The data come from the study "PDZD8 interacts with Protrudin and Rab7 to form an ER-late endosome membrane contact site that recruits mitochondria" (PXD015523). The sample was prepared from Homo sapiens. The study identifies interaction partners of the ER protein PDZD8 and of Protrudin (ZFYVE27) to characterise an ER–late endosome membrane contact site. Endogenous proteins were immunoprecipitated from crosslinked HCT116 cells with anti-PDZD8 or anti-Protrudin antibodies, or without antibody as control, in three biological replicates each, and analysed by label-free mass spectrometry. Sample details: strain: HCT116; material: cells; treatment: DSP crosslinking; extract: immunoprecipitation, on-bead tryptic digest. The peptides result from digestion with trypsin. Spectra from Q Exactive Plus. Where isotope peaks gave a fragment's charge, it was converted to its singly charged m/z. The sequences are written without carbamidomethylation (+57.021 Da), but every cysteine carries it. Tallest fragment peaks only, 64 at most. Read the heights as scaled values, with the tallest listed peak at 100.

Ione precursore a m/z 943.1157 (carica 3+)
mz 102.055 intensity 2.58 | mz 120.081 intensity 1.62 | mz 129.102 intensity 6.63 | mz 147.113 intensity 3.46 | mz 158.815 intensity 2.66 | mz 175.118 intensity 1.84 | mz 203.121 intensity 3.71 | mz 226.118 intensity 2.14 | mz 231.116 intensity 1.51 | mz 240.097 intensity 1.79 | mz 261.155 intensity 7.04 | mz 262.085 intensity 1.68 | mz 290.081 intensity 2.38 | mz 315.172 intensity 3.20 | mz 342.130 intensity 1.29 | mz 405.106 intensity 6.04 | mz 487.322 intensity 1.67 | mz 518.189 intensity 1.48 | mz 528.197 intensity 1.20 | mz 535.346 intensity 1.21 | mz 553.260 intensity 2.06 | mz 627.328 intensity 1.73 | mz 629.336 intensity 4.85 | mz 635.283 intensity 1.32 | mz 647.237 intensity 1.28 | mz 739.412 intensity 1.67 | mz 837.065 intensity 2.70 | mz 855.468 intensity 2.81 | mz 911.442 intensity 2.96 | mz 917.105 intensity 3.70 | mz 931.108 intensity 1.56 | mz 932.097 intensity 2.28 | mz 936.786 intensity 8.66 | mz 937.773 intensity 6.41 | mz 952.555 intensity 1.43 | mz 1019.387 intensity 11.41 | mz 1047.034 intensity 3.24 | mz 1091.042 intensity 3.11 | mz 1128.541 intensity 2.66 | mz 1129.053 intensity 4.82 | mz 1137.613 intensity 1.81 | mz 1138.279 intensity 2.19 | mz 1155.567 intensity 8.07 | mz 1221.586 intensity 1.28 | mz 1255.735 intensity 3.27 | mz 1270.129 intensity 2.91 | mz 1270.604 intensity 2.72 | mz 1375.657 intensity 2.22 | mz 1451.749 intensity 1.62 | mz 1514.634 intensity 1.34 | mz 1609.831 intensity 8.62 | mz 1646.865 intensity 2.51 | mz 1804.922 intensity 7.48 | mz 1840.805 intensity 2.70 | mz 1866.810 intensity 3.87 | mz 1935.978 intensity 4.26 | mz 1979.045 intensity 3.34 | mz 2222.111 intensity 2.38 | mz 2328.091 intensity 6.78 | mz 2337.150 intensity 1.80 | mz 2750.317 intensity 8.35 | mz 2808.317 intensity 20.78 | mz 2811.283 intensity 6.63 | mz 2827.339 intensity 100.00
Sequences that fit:
1. CEDLECYVKEMDANKENVILINK - good, 90%
Modified residues: only the fixed ones; Chemical formula: C119H195N31O42S3; Monoisotopic mass: 2826.3238 Da; Precursor error: +0.5 ppm; Share of listed intensity explained: 45%; Bond coverage: 8 of 22; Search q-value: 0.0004; Neutral mass: 2826.325 Da; Order not shown by the fragments: C1-E2, C6-D12, A13-I19
Annotation: [(102.055, "imm E"), (129.102, "y1-H2O"), (147.113, "y1"), (261.155, "y2"), (262.085, "a2"), (290.081, "b2"), (405.106, "b3"), (487.322, "y4"), (518.189, "b4"), (647.237, "b5"), (1091.042, "y18(2+)"), (1155.567, "y19(2+)"), (1255.735, "y11"), (2827.339, "p")]